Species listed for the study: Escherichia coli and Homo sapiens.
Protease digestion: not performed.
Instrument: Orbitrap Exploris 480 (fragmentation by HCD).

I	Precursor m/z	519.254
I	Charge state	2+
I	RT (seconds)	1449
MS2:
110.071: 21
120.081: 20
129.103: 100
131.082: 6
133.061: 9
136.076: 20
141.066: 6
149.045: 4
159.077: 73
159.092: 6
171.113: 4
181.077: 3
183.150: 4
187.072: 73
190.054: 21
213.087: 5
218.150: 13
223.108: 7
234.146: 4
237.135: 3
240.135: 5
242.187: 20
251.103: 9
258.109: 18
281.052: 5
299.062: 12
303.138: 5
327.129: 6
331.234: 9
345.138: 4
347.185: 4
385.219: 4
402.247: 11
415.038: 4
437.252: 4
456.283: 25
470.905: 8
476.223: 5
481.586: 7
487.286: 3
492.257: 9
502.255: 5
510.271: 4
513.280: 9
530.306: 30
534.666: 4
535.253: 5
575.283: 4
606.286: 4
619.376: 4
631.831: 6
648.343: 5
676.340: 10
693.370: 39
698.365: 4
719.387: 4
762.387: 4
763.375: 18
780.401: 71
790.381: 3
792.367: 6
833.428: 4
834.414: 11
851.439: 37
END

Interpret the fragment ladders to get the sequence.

For the precursor at m/z 519.254 in charge state 2+, the neutral mass is 1036.493 Da.

y series, reading in from the C-terminus, initial value water plus a proton (19.018):
y1 133.061: +114.043 = N
y3 402.247: +269.186 = a gap consistent with L/I + R
y4 530.306: +128.059 = Q
y5 693.370: +163.064 = Y
y6 780.401: +87.031 = S
y7 851.439: +71.038 = A
Spacing between the final y ion and MH+: 186.06 = a gap consistent with W, or A + D, or E + G

b-ion ladder, read starting at the N-terminus, from a single proton (1.007):
b 187.072: +186.065 = a gap consistent with W, or A + D, or E + G
b 258.109: +71.037 = A
b 345.138: +87.029 = S
b 792.367: +447.229 = a gap (residues unknown)
(MH+ - H2O) less the final b ion: 227.12 = a gap consistent with A + R, or L/I + N, or Q + V

Joining the ladders at b 792.367 and y 402.247: 156.11 = R
Joining the ladders at b 792.367 and y 133.061: 113.08 = L/I

These steps get as far as {186.065}ASYQRLN, leaving the gaps open. Leu and Ile weigh the same, so both are written L.

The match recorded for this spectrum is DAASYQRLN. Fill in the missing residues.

186.065 Da is DA, whose residues add up to 186.064.
The peptide's calculated mass is 1036.494 Da.

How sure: 99%
Peak annotations: b2 187.072 | a2 159.077 | y6 780.401 | y5 693.370 | y7 851.439 | y4 530.306 | immonium Y 136.076 | b3 258.109 | y6-NH3 763.375 | y7-NH3 834.414 | y3 402.247 | y5-NH3 676.340 | y1 133.061 | internal SY 251.103 | y4-NH3 513.280 | internal SY-CO 223.108 | b4-H2O 327.129 | b7 792.367 | y6-H2O 762.387 | y7-H2O 833.428 | b4 345.138 | y5++ 347.185 | y3-NH3 385.219